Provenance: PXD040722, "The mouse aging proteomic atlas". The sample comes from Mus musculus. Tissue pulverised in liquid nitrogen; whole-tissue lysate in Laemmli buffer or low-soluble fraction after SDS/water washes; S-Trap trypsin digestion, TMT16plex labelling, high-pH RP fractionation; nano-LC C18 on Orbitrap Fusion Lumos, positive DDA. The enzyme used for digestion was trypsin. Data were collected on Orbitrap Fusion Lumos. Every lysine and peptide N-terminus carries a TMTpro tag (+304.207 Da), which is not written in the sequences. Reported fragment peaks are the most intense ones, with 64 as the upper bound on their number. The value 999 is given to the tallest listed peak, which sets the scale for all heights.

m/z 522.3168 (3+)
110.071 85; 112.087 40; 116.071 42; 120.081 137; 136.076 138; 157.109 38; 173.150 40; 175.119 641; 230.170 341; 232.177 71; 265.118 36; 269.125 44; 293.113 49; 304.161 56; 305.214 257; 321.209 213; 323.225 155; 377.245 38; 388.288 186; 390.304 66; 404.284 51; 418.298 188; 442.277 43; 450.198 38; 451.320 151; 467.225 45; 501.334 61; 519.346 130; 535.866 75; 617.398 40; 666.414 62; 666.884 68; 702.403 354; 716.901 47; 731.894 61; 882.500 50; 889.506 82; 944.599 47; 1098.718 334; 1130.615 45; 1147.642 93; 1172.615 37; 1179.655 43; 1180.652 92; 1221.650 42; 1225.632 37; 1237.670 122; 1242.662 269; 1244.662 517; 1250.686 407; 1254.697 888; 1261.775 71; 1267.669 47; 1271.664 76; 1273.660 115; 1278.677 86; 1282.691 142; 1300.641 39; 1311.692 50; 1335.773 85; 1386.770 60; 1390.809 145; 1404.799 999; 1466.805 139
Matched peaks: 175.119 (y1 +R); 304.161 (y2 +E); 467.225 (y3 +Y); 1147.642 (y6 +TFK); 418.298 (b1 +L); 519.346 (b2 +T); 666.414 (b3 +F); 1098.718 (b4 +K); 1261.775 (b5 +Y); 1390.809 (b6 +E); 157.109 (y1-18); 450.198 (y3-17); 882.500 (y4-17); 1130.615 (y6-17); 501.334 (b2-18); 390.304 (a1); 112.087 (Imm-R-17); 120.081 (Imm-F); 136.076 (Imm-Y); 305.214 (whole tag)
Plausible peptides:
1) LTFKYER, 0.99
Mods: only the fixed ones
Chemical formula: C61[13C]14H119N13[15N]4O18
Calculated monoisotopic mass: 1563.9270 Da
Precursor error: +1.0 ppm
Neutral mass: 1563.929 Da